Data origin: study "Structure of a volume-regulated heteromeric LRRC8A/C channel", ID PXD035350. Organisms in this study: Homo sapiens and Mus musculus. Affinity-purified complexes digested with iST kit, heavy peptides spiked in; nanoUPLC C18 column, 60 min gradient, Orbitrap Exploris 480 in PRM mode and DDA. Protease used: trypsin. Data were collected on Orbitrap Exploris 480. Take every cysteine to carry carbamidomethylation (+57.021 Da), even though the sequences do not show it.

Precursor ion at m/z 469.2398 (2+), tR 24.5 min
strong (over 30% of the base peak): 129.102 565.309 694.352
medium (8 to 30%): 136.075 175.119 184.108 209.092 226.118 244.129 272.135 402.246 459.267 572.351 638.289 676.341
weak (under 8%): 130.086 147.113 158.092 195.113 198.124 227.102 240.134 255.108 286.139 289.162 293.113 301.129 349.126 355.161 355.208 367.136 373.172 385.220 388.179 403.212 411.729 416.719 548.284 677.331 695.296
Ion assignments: 136.08 immonium Y | 158.09 y1-NH3 | 175.12 y1 | 226.12 b2-H2O | 227.10 b2-NH3 | 244.13 b2 | 272.14 y2-NH3 | 289.16 y2 | 293.11 EY internal | 355.16 b3-H2O | 373.17 b3 | 385.22 y3-NH3 | 402.25 y3 | 403.21 y6-NH3²⁺ | 411.73 y6²⁺ | 548.28 y4-NH3 | 565.31 y4 | 676.34 y5-H2O | 677.33 y5-NH3 | 694.35 y5
Interpretation: DKEYLNR [99%]
Mods: none | Monoisotopic mass: 936.4665 Da | Mass error: -1.5 ppm | Matched intensity: 59% | Organism: Homo sapiens | Residues the ladder does not order: none